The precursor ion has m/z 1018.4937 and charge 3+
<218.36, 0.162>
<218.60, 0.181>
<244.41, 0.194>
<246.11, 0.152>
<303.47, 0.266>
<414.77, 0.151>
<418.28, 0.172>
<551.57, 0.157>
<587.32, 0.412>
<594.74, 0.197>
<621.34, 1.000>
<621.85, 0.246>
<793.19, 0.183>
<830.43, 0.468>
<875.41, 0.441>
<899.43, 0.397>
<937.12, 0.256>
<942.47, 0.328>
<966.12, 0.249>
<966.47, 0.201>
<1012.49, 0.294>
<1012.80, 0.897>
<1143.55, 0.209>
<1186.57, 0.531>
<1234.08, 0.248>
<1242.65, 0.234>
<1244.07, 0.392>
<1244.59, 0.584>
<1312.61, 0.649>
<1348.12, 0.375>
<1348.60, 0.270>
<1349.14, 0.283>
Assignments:
- b3+, 246.11
- y5+, 587.32
- y11++, 621.34
- y15++, 830.43
- y17++, 942.47
- prec-H2O+++, 1012.49
- prec-NH3+++, 1012.80
- y21++, 1186.57
- b23++, 1234.08
- y22++, 1244.07
- y23++, 1312.61
- y24++, 1348.12
Call: SASIAHDSC[+57.0215]QISHGVFDVGNRIDNLNAR
ID confidence: 90%
Alternatives: -
Chemical formula: C126H201N43O44S
Calculated monoisotopic mass: 3052.4533 Da
Cleavages seen: 9 of 27
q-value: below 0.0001
Protein: Uncharacterized protein (BATR1942_03655, A0ABM5LV06)
Species: Bacillus atrophaeus
Precursor neutral mass: 3052.459 Da
Stretches of unproven order: S1-S3, S8-I11, S12-H13, G14-D17, V18-D23, N24-R28

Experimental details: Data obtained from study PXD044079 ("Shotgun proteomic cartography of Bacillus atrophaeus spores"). The sample is from Bacillus atrophaeus ATCC 9372. Proteins were digested with trypsin. Data acquired on Q Exactive HF.